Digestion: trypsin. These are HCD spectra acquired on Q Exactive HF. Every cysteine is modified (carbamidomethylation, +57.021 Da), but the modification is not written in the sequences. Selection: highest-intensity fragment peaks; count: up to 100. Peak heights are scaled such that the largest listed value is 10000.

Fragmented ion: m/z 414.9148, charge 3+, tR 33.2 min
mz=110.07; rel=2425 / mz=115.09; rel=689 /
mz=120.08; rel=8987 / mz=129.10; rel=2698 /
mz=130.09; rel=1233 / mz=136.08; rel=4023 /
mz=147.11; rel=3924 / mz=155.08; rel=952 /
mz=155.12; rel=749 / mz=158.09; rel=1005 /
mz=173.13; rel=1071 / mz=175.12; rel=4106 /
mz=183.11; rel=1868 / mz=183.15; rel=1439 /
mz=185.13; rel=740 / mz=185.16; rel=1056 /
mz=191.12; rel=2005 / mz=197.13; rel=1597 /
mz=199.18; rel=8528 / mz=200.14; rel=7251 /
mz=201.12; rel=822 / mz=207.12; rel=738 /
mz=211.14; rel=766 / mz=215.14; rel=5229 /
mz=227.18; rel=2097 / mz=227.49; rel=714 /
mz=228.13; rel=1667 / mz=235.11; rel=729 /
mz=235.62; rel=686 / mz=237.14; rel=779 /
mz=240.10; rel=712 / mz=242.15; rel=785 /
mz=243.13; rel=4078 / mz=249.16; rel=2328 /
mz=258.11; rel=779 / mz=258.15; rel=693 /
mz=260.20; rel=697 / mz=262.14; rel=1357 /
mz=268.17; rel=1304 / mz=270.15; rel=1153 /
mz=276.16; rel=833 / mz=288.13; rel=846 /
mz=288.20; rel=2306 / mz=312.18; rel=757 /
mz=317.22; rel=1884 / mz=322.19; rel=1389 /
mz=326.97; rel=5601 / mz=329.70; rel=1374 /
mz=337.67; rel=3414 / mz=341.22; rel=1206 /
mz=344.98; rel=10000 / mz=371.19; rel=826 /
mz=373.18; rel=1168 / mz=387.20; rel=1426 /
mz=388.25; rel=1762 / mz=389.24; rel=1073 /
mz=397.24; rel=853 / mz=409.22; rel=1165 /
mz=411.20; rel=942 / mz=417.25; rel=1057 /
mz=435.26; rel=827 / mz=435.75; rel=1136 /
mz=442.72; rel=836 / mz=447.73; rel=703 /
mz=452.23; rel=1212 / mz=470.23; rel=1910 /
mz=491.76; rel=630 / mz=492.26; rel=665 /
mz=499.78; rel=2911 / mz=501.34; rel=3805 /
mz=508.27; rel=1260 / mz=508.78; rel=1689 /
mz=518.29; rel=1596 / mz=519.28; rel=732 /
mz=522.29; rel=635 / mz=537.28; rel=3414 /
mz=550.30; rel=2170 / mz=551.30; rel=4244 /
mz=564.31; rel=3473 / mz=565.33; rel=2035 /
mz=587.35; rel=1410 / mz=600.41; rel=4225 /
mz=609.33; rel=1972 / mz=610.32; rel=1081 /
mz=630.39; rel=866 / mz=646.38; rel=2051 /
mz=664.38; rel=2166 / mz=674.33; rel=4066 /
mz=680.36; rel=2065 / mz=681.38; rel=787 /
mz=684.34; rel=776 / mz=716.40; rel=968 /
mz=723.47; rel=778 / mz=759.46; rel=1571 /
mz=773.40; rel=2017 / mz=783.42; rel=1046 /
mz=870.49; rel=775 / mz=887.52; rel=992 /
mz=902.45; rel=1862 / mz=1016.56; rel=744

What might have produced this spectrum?
LLEQIKELEK [99%]

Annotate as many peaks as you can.
129.10 is y1-H2O, 130.09 is y1-NH3, 147.11 is y1, 199.18 is a2, 227.18 is b2, 258.15 is y2-H2O, 276.16 is y2, 389.24 is y3, 435.26 is y7-H2O++, 435.75 is y7-NH3++, 499.78 is y8-H2O++, 508.78 is y8++, 518.29 is y4, 565.33 is y9++, 646.38 is y5, 759.46 is y6, 870.49 is y7-NH3, 887.52 is y7, 1016.56 is y8
Apparently also in the isolation window: NLVLAGIK/2 at m/z 414.27, with 228.13 is b2, 260.20 is y2, 317.22 is y3, 388.25 is y4, 501.34 is y5, 600.41 is y6